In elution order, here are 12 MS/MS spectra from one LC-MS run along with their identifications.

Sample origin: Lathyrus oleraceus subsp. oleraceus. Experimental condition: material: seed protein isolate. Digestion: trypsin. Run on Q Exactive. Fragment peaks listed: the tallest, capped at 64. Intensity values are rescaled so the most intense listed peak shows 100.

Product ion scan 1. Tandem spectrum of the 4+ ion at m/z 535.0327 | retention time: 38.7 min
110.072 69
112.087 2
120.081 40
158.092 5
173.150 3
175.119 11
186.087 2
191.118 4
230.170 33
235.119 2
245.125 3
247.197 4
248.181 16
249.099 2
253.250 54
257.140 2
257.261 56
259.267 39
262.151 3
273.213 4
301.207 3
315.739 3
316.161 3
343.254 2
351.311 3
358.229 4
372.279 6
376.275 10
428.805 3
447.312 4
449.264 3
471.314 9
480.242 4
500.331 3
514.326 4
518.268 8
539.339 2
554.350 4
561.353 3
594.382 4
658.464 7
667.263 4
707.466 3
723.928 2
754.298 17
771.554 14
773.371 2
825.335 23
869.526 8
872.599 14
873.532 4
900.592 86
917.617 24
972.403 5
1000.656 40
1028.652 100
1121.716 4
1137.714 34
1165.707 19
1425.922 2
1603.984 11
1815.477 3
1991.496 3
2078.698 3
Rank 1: [+229.1629]-AK[+229.1629]LEQHFASC[+45.9877]GQASR - 90%
Peak assignments:
110.072 → imm. H
112.087 → imm. R-17
120.081 → imm. F
158.092 → y1-17
175.119 → y1
186.087 → internal-GQ
230.170 → intact tag
245.125 → y2-17
262.151 → y2
273.213 → a1
301.207 → b1
316.161 → y3-17
518.268 → y5
658.464 → b2
667.263 → y6
754.298 → y7
771.554 → b3
825.335 → y8
872.599 → a4
900.592 → b4
972.403 → y9
1000.656 → a5
1028.652 → b5
1137.714 → a6
1165.707 → b6

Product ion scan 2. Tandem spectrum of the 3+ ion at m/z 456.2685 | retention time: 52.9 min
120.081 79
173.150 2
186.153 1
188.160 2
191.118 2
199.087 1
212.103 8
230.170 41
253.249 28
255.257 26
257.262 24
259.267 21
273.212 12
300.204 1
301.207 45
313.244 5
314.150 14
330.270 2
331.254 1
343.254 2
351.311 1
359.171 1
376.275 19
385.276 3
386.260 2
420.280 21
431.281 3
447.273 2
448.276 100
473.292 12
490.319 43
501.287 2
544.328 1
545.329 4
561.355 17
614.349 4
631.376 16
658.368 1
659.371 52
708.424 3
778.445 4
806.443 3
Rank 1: [+229.1629]-AFPNFANK[+229.1629] - 99%
Monoisotopic mass: 1365.7811 Da
Error: +1.9 ppm
Share of listed intensity explained: 76%
Peak assignments:
120.081 → imm. F
212.103 → internal-PN
230.170 → intact tag
273.212 → a1
301.207 → b1
359.171 → internal-FPN
376.275 → y1
420.280 → a2
448.276 → b2
473.292 → y2-17
490.319 → y2
544.328 → y3-17
545.329 → b3
561.355 → y3
631.376 → a4
659.371 → b4
708.424 → y4
778.445 → a5
806.443 → b5

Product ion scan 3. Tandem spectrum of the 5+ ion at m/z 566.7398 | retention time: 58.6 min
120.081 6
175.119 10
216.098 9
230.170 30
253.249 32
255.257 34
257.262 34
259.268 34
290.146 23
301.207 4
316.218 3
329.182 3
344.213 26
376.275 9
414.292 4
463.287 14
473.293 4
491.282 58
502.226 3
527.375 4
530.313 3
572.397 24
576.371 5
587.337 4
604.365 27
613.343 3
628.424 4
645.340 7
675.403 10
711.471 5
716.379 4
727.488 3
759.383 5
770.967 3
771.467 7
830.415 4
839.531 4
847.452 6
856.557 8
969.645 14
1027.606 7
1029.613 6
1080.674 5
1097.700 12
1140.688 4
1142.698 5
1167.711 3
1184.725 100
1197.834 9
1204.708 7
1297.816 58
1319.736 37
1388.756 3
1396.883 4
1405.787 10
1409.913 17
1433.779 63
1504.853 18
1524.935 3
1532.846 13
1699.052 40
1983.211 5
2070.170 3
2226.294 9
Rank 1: [+229.1629]-NFLAGDK[+229.1629]DNVISQIQRPVK[+229.1629] - 99%
Monoisotopic mass: 2828.6481 Da
Error: +5.1 ppm
Share of listed intensity explained: 67%
Taxon: Pisum sativum
Peak assignments:
120.081 → imm. F
216.098 → internal-SQ
230.170 → intact tag
316.218 → a1
329.182 → internal-ISQ
344.213 → b1
376.275 → y1
463.287 → a2
473.293 → internal-DK[+229.1629]
491.282 → b2
530.313 → internal-GDK[+229.1629]
572.397 → y3
576.371 → a3
587.337 → b3-17
604.365 → b3
645.340 → internal-GDK[+229.1629]D
675.403 → b4
711.471 → y4-17
839.531 → y5-17
847.452 → b6
856.557 → y5
969.645 → y6
1080.674 → y7-17
1097.700 → y7
1167.711 → y8-17
1184.725 → y8
1204.708 → b7
1297.816 → y9
1319.736 → b8
1396.883 → y10
1405.787 → a9
1433.779 → b9
1504.853 → a10
1532.846 → b10
1983.211 → y13
2226.294 → y16
Further peaks fit a co-eluting peptide: [+229.1629]-AILTVLK[+229.1629]PDDR (3+, m/z 567.02): y1 175.119, y2 290.146, b2 414.292, y4 502.226, b3 527.375, b4 628.424, b5 727.488, b7 1197.834, b9 1409.913, b10 1524.935

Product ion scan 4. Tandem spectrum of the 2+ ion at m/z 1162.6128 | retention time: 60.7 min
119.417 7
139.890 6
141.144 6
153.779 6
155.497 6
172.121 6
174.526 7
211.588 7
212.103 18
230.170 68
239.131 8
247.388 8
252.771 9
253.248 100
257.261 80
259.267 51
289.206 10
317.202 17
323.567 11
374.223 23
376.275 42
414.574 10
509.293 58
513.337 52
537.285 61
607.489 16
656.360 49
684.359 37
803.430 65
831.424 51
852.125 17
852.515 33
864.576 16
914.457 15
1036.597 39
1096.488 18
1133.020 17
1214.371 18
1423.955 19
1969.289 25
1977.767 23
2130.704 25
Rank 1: [+229.1629]-SGYFFM[+15.9949]PNVPSPIEHK[+229.1629] - 99%
Monoisotopic mass: 2323.2077 Da
Error: +1.5 ppm
Share of listed intensity explained: 54%
Taxon: Pisum sativum
Peak assignments:
230.170 → intact tag
289.206 → a1
317.202 → b1
374.223 → b2
376.275 → y1
509.293 → a3
513.337 → y2
537.285 → b3
656.360 → a4
684.359 → b4
803.430 → a5
831.424 → b5
852.515 → y5
914.457 → b6-64
1036.597 → y7

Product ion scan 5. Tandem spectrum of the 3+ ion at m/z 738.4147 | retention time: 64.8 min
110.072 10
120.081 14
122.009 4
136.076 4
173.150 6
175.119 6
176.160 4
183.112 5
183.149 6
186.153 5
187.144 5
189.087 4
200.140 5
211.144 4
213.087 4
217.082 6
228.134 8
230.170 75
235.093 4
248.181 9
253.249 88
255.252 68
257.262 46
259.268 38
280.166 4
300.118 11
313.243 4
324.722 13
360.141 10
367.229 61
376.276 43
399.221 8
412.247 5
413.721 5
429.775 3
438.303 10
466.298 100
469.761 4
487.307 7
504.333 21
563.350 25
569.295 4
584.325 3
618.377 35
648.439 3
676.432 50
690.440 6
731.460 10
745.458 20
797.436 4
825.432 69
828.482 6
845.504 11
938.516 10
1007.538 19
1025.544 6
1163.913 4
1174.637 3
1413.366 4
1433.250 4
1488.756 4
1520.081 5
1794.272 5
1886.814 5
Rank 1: [+229.1629]-HVPLC[+45.9877]ISETLNLNQK[+229.1629] - 90%
Taxon: Pisum sativum
Peak assignments:
110.072 → imm. H
183.149 → internal-PL-28
189.087 → internal-SE-28
200.140 → internal-LN-28
211.144 → internal-PL
217.082 → internal-SE
228.134 → internal-LN
230.170 → intact tag
360.141 → internal-PLC[+45.9877]
367.229 → b1
376.276 → y1
438.303 → a2
466.298 → b2
469.761 → b6^2
487.307 → y2-17
504.333 → y2
563.350 → b3
618.377 → y3
648.439 → a4
676.432 → b4
731.460 → y4
797.436 → a5
825.432 → b5
828.482 → y5-17
845.504 → y5
938.516 → b6
1007.538 → b7-18
1025.544 → b7

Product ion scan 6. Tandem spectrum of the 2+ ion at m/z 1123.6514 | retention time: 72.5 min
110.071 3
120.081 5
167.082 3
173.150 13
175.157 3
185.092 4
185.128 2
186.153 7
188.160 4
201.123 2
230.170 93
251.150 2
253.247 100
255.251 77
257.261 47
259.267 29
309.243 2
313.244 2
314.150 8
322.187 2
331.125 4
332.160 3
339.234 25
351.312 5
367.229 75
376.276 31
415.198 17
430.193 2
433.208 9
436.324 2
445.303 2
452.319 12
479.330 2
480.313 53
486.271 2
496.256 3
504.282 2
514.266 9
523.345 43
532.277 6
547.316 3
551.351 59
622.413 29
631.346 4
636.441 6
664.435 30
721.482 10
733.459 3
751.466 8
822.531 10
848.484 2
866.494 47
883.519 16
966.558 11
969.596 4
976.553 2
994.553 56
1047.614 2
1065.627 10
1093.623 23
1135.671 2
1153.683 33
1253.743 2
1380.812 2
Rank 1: [+229.1629]-HLALSDQVPSFTVVFK[+229.1629] - 99%
Monoisotopic mass: 2245.2876 Da
Error: +0.3 ppm
Share of listed intensity explained: 68%
Taxon: Pisum sativum
Peak assignments:
110.071 → imm. H
120.081 → imm. F
167.082 → internal-PS-18
185.092 → internal-PS
185.128 → internal-LA
201.123 → internal-LS
230.170 → intact tag
314.150 → internal-PSF-18
331.125 → internal-SDQ
332.160 → internal-PSF
339.234 → a1
367.229 → b1
376.276 → y1
430.193 → internal-SDQV
433.208 → internal-PSFT
452.319 → a2
480.313 → b2
523.345 → y2
532.277 → internal-PSFTV
547.316 → b8^2
551.351 → b3
622.413 → y3
631.346 → internal-PSFTVV
636.441 → a4
664.435 → b4
721.482 → y4
733.459 → b5-18
751.466 → b5
822.531 → y5
848.484 → y13^2
866.494 → b6
966.558 → a7
969.596 → y6
994.553 → b7
1065.627 → a8
1093.623 → b8
1135.671 → y8-18
1153.683 → y8
1380.812 → y10

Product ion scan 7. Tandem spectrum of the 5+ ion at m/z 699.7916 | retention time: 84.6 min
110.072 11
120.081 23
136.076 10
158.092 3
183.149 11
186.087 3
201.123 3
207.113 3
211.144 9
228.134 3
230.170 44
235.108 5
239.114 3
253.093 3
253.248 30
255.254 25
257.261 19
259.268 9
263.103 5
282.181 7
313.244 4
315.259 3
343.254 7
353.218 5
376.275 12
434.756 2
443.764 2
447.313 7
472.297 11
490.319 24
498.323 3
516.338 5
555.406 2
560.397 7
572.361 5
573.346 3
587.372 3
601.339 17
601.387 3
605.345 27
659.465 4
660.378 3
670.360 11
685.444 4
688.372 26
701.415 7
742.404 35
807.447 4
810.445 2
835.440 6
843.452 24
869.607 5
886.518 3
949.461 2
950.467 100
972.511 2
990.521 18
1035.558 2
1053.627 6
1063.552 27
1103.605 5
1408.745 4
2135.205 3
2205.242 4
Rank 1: [+229.1629]-LEESFDLINAGTK[+229.1629]PLAAYLFTHDNK[+229.1629] - 99%
Monoisotopic mass: 3493.9066 Da
Error: +4.3 ppm
Share of listed intensity explained: 78%
Taxon: Pisum sativum
Peak assignments:
110.072 → imm. H
120.081 → imm. F
136.076 → imm. Y
158.092 → internal-NA-28
183.149 → internal-PL-28
186.087 → internal-NA
207.113 → internal-SF-28
211.144 → internal-PL
228.134 → internal-IN
230.170 → intact tag
235.108 → internal-SF
239.114 → internal-TH
253.093 → internal-HD
263.103 → internal-FD
282.181 → internal-PLA
315.259 → a1
343.254 → b1
353.218 → internal-PLAA
376.275 → y1
472.297 → b2
490.319 → y2
498.323 → internal-GTK[+229.1629]-18
516.338 → internal-GTK[+229.1629]
573.346 → a3
587.372 → internal-AGTK[+229.1629]
601.339 → b3
605.345 → y3
660.378 → a4
670.360 → b4-18
688.372 → b4
742.404 → y4
807.447 → a5
835.440 → b5
843.452 → y5
950.467 → b6
972.511 → y6-18
990.521 → y6
1035.558 → a7
1063.552 → b7
1103.605 → y7
1408.745 → y10
2205.242 → y16

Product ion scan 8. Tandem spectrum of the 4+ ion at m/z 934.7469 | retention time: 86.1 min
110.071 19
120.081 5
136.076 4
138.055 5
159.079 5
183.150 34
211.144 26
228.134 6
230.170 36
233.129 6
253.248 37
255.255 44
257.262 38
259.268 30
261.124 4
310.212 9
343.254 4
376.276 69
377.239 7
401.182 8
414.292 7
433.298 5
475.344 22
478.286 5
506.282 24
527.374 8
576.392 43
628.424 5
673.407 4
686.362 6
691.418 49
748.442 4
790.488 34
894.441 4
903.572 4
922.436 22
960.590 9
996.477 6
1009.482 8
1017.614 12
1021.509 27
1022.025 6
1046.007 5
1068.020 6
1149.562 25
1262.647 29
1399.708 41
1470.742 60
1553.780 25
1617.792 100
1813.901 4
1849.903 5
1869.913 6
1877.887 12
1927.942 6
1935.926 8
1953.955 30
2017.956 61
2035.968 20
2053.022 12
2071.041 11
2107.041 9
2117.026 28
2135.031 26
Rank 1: [+229.1629]-FEPC[+45.9877]GLVQLHAM[+15.9949]PYGTVPIVSSTGGLVDTVK[+229.1629] - 90%
Peak assignments:
110.071 → imm. H
120.081 → imm. F
136.076 → imm. Y
183.150 → internal-PI-28
211.144 → internal-PI
228.134 → internal-VQ
230.170 → intact tag
233.129 → internal-PY-28
261.124 → internal-PY
310.212 → internal-VPI
376.276 → y1
377.239 → b1
475.344 → y2
478.286 → a2
506.282 → b2
576.392 → y3
673.407 → y4-18
691.418 → y4
790.488 → y5
894.441 → a6
903.572 → y6
922.436 → b6
960.590 → y7
1009.482 → b16-18^2
1017.614 → y8
1021.509 → b7
1068.020 → b17^2
1149.562 → b8
1262.647 → b9
1399.708 → b10
1470.742 → b11
1553.780 → b12-64
1617.792 → b12
1813.901 → b14-64
1849.903 → a14
1877.887 → b14
2017.956 → b16-18
2035.968 → b16
2071.041 → b17-64
2107.041 → a17
2117.026 → b17-18
2135.031 → b17

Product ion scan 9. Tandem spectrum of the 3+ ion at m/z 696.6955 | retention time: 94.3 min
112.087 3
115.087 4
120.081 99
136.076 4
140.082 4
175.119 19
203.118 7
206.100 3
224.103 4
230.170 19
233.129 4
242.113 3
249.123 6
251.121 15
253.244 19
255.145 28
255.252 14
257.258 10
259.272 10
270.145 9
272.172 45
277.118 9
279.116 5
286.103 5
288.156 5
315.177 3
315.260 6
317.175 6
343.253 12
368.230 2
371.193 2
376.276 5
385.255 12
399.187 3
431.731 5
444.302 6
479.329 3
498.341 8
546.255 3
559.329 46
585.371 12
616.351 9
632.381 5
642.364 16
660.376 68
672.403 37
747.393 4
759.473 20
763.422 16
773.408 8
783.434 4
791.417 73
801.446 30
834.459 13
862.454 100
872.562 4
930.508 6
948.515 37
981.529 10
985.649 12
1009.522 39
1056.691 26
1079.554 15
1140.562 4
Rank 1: [+229.1629]-ITDTMAFMFESSLIPR - 99%
Monoisotopic mass: 2087.0634 Da
Error: +0.6 ppm
Share of listed intensity explained: 81%
Taxon: Pisum sativum
Peak assignments:
112.087 → imm. R-17
120.081 → imm. F
175.119 → y1
230.170 → intact tag
249.123 → internal-FE-28
251.121 → internal-FM-28
255.145 → y2-17
270.145 → internal-SSL-18
272.172 → y2
277.118 → internal-FE
279.116 → internal-FM
288.156 → internal-SSL
315.260 → a1
343.253 → b1
368.230 → y3-17
385.255 → y3
444.302 → b2
498.341 → y4
559.329 → b3
585.371 → y5
632.381 → a4
642.364 → b4-18
660.376 → b4
672.403 → y6
763.422 → a5
773.408 → b5-18
783.434 → y7-18
791.417 → b5
801.446 → y7
834.459 → a6
862.454 → b6
930.508 → y8-18
948.515 → y8
981.529 → a7
1009.522 → b7
1079.554 → y9
1140.562 → b8

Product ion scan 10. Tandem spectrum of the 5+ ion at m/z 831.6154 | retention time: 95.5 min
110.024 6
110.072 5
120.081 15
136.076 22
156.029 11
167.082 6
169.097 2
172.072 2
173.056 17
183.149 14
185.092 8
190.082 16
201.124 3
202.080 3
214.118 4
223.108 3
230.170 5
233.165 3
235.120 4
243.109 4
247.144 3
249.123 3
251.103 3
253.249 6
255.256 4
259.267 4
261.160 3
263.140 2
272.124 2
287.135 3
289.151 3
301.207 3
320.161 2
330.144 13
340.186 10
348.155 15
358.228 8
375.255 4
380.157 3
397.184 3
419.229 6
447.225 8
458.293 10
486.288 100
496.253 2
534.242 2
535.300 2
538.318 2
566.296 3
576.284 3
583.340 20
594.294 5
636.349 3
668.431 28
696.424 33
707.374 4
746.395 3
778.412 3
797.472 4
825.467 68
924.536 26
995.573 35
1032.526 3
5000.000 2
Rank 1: [+229.1629]-AGQPIEVAPSYVFLASNQC[+45.9877]SSYFTGQVLHPNGGAVVNG - 90%
Taxon: Pisum sativum
Peak assignments:
110.072 → imm. H
120.081 → imm. F
136.076 → imm. Y
167.082 → internal-PS-18
169.097 → internal-AP
172.072 → y2-18
173.056 → y2-17
185.092 → internal-PS
190.082 → y2
214.118 → internal-VN
223.108 → internal-SY-28
230.170 → intact tag
233.165 → internal-FL-28
235.120 → internal-HP
243.109 → internal-NQ
247.144 → internal-VF
249.123 → internal-FT
251.103 → internal-SY
261.160 → internal-FL
263.140 → internal-YV
272.124 → y3-17
287.135 → internal-TGQ
289.151 → y3
301.207 → b1
330.144 → internal-PSY-18
340.186 → internal-PIE
348.155 → internal-PSY
358.228 → b2
397.184 → internal-PNGGA
419.229 → internal-FLAS
447.225 → internal-PSYV
458.293 → a3
486.288 → b3
496.253 → internal-PNGGAV
583.340 → b4
594.294 → internal-PSYVF
668.431 → a5
696.424 → b5
707.374 → internal-PSYVFL
797.472 → a6
825.467 → b6
924.536 → b7
995.573 → b8

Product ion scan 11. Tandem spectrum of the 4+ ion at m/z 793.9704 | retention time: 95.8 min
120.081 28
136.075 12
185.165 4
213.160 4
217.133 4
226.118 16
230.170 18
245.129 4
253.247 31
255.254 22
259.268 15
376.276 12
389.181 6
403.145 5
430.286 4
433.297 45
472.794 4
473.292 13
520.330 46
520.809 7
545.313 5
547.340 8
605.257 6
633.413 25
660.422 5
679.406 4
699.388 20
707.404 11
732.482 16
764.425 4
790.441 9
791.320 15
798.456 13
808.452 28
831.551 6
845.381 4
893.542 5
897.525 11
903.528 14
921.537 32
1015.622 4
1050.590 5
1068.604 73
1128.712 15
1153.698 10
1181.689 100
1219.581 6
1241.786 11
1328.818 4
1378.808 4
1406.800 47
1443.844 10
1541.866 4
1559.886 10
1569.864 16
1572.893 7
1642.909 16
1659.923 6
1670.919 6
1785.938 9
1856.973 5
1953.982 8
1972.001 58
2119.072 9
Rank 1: [+229.1629]-K[+229.1629]ELDALLSDESLANVPFLVLGNK[+229.1629] - 98%
Monoisotopic mass: 3171.8364 Da
Error: +5.1 ppm
Share of listed intensity explained: 24%
Taxon: Pisum sativum
Peak assignments:
120.081 → imm. F
230.170 → intact tag
376.276 → y1
472.794 → b4^2
473.292 → y2-17
547.340 → y3
660.422 → y4
1015.622 → b5
1068.604 → b16-18^2
1128.712 → b6
1241.786 → b7
1328.818 → b8
1443.844 → b9
1572.893 → b10
1642.909 → b11-17
1659.923 → b11
Further peaks fit a co-eluting peptide: [+229.1629]-LSPGDVVIIPAGHPVAISASSNLNLVGFGINAENNQR (5+, m/z 794.83): b2 430.286, b5 699.388, b6 798.456, y7 845.381, b7 897.525, y11 1219.581

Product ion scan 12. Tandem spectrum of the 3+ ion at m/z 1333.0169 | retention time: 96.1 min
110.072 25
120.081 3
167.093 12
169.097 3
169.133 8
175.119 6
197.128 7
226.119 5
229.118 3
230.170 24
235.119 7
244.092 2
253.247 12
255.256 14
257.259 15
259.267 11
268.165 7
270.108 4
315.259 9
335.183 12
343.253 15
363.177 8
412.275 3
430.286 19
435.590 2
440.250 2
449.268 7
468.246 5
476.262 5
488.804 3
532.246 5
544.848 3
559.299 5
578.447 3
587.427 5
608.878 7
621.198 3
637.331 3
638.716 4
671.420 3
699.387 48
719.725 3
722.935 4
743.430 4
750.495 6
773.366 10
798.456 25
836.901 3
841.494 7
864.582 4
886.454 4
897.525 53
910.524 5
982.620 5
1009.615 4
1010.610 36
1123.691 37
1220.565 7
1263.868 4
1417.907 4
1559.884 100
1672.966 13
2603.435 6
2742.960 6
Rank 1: [+229.1629]-K[+229.1629]YPQLQDLDLFVSC[+45.9877]VEINEGALMLPHYNSR - 90%
Peak assignments:
110.072 → imm. H
120.081 → imm. F
175.119 → y1
230.170 → intact tag
544.848 → b5^2
587.427 → b1
608.878 → b6^2
722.935 → b8^2
750.495 → b2
773.366 → y6
886.454 → y7
910.524 → b11^2
1559.884 → b9
1672.966 → b10
Further peaks fit a co-eluting peptide: [+229.1629]-LSPGDVVIIPAGHPVAITASSNLNLLGFGINAENNER (3+, m/z 1333.72): b2 430.286, y4 532.246, b5 699.387, b6 798.456, b7 897.525, b8 1010.610, b9 1123.691, y11 1220.565